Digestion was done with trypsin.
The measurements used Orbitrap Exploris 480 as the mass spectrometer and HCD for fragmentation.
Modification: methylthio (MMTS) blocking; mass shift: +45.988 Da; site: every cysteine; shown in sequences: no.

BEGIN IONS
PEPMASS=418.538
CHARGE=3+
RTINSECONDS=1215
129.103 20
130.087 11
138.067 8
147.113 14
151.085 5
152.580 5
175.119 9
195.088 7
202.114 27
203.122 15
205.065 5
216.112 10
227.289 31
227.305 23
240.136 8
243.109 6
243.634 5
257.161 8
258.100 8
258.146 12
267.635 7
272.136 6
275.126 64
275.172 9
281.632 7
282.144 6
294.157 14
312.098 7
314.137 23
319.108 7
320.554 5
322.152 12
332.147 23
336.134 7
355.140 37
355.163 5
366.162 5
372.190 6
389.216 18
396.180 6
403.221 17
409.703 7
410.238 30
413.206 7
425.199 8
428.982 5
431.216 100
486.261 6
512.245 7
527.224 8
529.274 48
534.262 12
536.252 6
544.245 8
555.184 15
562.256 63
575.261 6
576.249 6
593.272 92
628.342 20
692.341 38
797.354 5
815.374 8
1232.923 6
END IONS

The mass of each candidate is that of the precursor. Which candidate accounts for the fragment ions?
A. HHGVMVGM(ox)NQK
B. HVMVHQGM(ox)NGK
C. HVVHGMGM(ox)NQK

It is A, HHGVMVGM(ox)NQK. Matching b and y ions: 13 for A, 1 for B and 5 for C.

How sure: probable
Fragment matches: 129.103 (y1-H2O); 130.087 (y1-NH3); 138.067 (b2++); 147.113 (y1); 195.088 (internal HG); 205.065 (internal GM(ox)); 216.112 (b4++); 243.109 (internal NQ); 257.161 (y2-H2O); 258.146 (y2-NH3); 275.126 (b2); 275.172 (y2); 281.632 (b5++); 294.157 (internal HGV); 314.137 (b3-H2O); 319.108 (internal GM(ox)N); 332.147 (b3); 372.190 (y3-NH3); 389.216 (y3); 403.221 (a4); 413.206 (b4-H2O); 425.199 (internal HGVM); 431.216 (b4); 529.274 (y5-CH4SO); 534.262 (a5); 536.252 (y4); 544.245 (b5-H2O); 562.256 (b5); 576.249 (y5-NH3); 593.272 (y5); 628.342 (y6-CH4SO); 692.341 (y6)